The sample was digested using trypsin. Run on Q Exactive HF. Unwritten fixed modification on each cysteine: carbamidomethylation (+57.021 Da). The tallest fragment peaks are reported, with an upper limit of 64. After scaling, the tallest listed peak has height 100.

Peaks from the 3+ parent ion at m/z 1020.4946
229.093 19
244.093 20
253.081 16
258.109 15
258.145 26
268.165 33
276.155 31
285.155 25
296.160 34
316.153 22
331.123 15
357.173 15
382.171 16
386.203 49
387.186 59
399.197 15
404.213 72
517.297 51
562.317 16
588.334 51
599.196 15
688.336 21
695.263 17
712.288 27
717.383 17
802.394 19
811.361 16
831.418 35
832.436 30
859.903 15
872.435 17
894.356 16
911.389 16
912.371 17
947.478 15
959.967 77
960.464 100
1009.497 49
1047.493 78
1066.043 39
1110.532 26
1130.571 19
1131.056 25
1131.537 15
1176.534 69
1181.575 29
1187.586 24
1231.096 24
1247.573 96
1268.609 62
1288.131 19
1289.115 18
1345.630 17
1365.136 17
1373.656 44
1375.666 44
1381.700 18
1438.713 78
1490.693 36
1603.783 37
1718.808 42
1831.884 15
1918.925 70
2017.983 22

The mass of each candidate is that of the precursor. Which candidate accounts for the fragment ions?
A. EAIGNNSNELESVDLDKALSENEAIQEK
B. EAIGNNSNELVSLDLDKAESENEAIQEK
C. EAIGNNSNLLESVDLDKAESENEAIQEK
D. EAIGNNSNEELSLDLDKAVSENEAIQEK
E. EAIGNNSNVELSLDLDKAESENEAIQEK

It is B, EAIGNNSNELVSLDLDKAESENEAIQEK. Number of matched b and y ions: 16 for A, 28 for B, 22 for C, 14 for D and 25 for E.

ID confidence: 0.99
Fragment annotation:
960.464 y8
1247.573 y11
1047.493 y9
959.967 y17²⁺
404.213 y3
1918.925 y17
1176.534 y10
387.186 y3-NH3
517.297 y4
588.334 y5
1009.497 y18²⁺
386.203 y3-H2O
1373.656 y25²⁺
1375.666 y12
1718.808 y15
1066.043 y19²⁺
1603.783 y14
1490.693 y13
831.418 y7
296.160 b3-H2O
276.155 y2
258.145 y2-H2O
285.155 internal-IGN
1187.586 y21²⁺
1231.096 y22²⁺
2017.983 y18
688.336 y12²⁺
244.093 internal-NE
1130.571 y20²⁺
229.093 internal-NN
802.394 y14²⁺
1288.131 y23²⁺
912.371 b9-NH3
717.383 y6
1365.136 y25-NH3²⁺
911.389 b9-H2O
331.123 internal-SNE
357.173 internal-NEL
1831.884 y16
859.903 y15²⁺
399.197 internal-IGNN
258.109 internal-QE